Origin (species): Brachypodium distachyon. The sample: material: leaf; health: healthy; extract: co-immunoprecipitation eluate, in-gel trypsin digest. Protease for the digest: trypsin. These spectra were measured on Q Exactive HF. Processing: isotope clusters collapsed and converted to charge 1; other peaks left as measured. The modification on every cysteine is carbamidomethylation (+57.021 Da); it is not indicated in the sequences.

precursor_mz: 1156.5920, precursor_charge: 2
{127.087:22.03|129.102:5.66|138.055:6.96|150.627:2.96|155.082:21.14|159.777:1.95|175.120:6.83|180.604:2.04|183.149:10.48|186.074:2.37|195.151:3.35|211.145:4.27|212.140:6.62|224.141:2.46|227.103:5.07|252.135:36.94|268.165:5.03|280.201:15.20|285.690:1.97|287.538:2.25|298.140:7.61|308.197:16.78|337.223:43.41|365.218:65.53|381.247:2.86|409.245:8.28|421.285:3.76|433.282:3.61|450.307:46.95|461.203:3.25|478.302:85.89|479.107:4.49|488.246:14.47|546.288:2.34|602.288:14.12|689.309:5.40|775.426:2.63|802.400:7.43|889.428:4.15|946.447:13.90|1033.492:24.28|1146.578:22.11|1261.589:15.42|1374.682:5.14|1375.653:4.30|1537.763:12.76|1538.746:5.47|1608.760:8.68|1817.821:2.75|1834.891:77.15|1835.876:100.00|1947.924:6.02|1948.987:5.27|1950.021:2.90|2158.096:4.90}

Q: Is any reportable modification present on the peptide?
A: No, there is none to report.

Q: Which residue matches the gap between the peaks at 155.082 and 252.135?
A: Difference 97.053, in line with proline (P) (residue mass 97.053).

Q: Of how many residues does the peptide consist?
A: Residues: 22.

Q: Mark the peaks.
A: 175.12 is y1 +R; 488.25 is y4 +PSE; 602.29 is y5 +N; 802.40 is y7 +SI; 889.43 is y8 +S; 946.45 is y9 +G; 1033.49 is y10 +S; 1146.58 is y11 +I; 1261.59 is y12 +D; 1374.68 is y13 +L; 1537.76 is y14 +Y; 1608.76 is y15 +A; 1834.89 is y17 +PE; 2158.10 is y20 +PIL; 155.08 is b2 +GP; 252.14 is b3 +P; 365.22 is b4 +I; 478.30 is b5 +L; 775.43 is b8 +PEA; 1817.82 is y17-NH3; 127.09 is a2; 224.14 is a3; 337.22 is a4; 450.31 is a5; 183.15 is internal PI-CO; 211.15 is internal PI; 227.10 is internal PE; 298.14 is internal PEA; 308.20 is internal PPI; 461.20 is internal PEAY; 689.31 is internal PEAYLD

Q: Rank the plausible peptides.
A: GPPILPEAYLDISGSSINPSER, probability 99%

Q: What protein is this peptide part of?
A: Vacuolar proton pump subunit B (LOC100844274, I1HQW0), residues 116 to 137; the same sequence is also encoded elsewhere (other genes: 2).

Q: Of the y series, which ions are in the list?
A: y1, y4, y5, y7, y8, y9, y10, y11, y12, y13, y14, y15, y17 and y20.